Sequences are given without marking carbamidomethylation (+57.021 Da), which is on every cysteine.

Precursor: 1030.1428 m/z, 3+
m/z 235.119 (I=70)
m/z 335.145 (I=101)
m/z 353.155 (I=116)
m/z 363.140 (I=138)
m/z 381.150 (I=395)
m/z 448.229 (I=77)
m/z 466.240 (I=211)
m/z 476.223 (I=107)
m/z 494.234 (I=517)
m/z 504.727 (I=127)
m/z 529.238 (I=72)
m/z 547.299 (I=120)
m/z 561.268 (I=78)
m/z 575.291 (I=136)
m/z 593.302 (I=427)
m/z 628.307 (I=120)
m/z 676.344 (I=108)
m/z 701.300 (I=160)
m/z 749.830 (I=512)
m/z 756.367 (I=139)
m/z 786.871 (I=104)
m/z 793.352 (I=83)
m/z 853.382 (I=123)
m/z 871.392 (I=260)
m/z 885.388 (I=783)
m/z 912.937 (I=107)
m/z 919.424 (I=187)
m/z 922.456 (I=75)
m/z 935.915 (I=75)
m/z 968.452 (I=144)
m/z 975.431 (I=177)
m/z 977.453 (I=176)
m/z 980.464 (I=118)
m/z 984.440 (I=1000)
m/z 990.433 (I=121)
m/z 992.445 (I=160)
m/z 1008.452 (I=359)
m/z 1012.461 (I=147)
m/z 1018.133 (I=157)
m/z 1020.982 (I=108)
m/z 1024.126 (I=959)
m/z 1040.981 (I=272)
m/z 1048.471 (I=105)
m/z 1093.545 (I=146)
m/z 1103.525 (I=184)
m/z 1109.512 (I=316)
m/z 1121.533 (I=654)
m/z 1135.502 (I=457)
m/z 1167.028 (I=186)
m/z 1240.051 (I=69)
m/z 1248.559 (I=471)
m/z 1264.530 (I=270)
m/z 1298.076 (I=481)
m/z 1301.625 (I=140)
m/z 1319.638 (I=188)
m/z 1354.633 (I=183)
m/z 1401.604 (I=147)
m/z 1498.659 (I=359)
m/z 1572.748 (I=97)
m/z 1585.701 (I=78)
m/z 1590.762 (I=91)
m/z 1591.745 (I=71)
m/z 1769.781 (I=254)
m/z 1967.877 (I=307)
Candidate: EGGHIVYDHLPTPSSPHESENEECVRI (confident, 99%)
Modifications: only the fixed ones | Monoisotopic mass: 3087.3992 Da | Mass error: +2.4 ppm | Share of listed intensity explained: 93% | Source protein: Arginase-2, mitochondrial (Arg2, O08691) | Precursor neutral mass: 3087.407 Da | Order not shown by the fragments: E1-H4, P13-S14, N21-E22, C24-I27
Assigned peaks:
235.119,int. PH
353.155,a4
363.140,b4-H2O
381.150,b4
466.240,a5
476.223,b5-H2O
494.234,b5
504.727,b9(2+)
529.238,int. YDHL
547.299,y4
561.268,b10(2+)
575.291,b6-H2O
593.302,b6
676.344,y5
701.300,y11(2+)
749.830,y12(2+)
756.367,b7
786.871,b15-H2O(2+)
793.352,y13(2+)
853.382,b8-H2O
871.392,b8
885.388,y15(2+)
912.937,b17(2+)
919.424,y7
935.915,y16(2+)
968.452,b18-H2O(2+)
975.431,y17-H2O(2+)
977.453,b18(2+)
984.440,y17(2+)
990.433,b9-H2O
1008.452,b9
1020.982,b19(2+)
1024.126,precursor-H2O(3+)
1040.981,y18(2+)
1048.471,y8
1093.545,a10
1103.525,b10-H2O
1109.512,y19(2+)
1121.533,b10
1135.502,y9
1167.028,y20(2+)
1240.051,y21-NH3(2+)
1248.559,y21(2+)
1264.530,y10
1298.076,y22(2+)
1301.625,b12-H2O
1319.638,b12
1354.633,y23(2+)
1401.604,y11
1498.659,y12
1572.748,b15-H2O
1585.701,y13
1590.762,b15
1769.781,y15
1967.877,y17

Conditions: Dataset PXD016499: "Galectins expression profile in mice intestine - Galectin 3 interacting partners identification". The biological material was derived from Mus musculus. The sample: strain: C57BL/6; material: jejunum enterocytes. The enzyme used for digestion was trypsin. Fragmentation | HCD.